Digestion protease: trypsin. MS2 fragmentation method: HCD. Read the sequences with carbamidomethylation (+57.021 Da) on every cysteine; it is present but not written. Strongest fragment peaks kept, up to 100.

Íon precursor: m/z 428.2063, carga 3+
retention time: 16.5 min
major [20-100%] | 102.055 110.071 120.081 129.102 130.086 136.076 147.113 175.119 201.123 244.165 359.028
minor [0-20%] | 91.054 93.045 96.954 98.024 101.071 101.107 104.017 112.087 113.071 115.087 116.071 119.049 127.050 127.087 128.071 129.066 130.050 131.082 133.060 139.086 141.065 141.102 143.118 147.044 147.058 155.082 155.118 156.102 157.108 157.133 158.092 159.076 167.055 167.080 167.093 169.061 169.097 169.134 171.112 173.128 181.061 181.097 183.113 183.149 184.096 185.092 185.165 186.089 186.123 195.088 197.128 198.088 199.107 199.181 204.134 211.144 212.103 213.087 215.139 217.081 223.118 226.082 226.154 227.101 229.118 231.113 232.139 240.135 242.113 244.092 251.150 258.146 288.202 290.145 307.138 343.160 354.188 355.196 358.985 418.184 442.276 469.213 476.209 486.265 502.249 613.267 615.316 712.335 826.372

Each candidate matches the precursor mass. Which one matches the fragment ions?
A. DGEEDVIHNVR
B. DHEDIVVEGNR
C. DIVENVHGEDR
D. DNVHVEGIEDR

Choice C, DIVENVHGEDR. b and y ions with a match: 1 for A, 3 for B, 8 for C and 2 for D.

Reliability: 0.99
Labelled peaks:
- a2, 201.123
- imm. H, 110.071
- y1, 175.119
- imm. E, 102.055
- y5, 613.267
- b2, 229.118
- y5++, 307.138
- y4, 476.209
- imm. R-NH3, 112.087
- y2, 290.145
- y1-NH3, 158.092
- int VEN, 343.160
- y7, 826.372
- y6, 712.335
- y8-H2O++, 469.213
- y1-H2O, 157.108